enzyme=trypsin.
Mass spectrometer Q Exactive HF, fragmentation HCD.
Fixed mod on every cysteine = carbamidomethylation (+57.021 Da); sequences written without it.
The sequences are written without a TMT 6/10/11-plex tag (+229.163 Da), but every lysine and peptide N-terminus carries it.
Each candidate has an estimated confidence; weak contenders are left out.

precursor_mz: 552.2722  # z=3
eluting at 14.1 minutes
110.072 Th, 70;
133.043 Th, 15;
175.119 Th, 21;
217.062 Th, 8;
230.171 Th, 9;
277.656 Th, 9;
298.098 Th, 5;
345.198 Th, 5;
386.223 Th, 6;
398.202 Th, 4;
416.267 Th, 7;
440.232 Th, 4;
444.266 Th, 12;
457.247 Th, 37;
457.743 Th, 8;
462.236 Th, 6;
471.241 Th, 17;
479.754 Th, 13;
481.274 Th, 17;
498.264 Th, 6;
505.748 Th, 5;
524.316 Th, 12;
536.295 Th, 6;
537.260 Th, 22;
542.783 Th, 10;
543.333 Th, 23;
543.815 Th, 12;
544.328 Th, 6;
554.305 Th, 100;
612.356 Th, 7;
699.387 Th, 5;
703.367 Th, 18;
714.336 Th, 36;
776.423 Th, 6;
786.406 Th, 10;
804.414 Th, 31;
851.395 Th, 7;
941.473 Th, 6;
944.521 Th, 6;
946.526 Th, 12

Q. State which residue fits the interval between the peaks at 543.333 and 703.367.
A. The gap amounts to 160.034; the matching residue is cysteine (C) with carbamidomethylation at residue mass 160.031.

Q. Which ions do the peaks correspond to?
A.
y1	175.119
y4	457.247
y5	554.305
y5 2+	277.656
y6	714.336
y7	851.395
b1	345.198
b2	444.266
b3	543.333
b4	703.367
b5	804.414
b6	941.473
b6 2+	471.241
b5-H2O	786.406
b6-H2O 2+	462.236
a2	416.267
a5	776.423
int(HC)	298.098
H immonium	110.072
C(cam) immonium	133.043
cleaved tag	230.171

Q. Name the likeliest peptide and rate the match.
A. DVVCTHCPPGQR (0.99)

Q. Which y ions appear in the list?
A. y1, y4, y5, y6 and y7.

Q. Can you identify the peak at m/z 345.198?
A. m/z 345.198 is b1: the first residue (D), charge 1+.